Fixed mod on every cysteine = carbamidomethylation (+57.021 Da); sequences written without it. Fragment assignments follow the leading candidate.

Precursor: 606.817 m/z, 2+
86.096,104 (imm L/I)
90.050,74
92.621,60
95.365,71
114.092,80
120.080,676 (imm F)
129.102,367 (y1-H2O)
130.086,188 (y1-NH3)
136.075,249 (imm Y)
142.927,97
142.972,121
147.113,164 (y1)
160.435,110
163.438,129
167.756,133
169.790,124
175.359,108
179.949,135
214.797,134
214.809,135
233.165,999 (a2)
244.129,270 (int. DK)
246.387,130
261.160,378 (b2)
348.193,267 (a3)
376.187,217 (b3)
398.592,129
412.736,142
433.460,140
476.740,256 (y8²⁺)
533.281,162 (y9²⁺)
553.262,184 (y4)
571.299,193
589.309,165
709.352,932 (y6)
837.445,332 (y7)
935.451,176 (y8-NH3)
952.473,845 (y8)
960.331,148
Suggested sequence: FLDKGVENYK
Chance of being right: 99%
Mods: none; Calculated mass: 1211.6186 Da; Matched intensity: 73%; Bonds covered: 6 of 9; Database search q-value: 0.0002; Measured neutral mass: 1211.619 Da; Stretches of unproven order: G5-V6, E7-Y9

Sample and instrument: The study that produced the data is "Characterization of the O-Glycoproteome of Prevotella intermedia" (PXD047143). Source organism: Prevotella intermedia ATCC 25611 = DSM 20706. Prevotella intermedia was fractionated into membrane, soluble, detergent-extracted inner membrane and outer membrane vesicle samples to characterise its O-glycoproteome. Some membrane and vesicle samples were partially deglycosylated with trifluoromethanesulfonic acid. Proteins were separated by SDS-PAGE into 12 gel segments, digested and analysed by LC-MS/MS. Conditions of this sample: strain: ATCC 25611. The peptides come from proteins digested with trypsin. These spectra were measured on Orbitrap Fusion Lumos.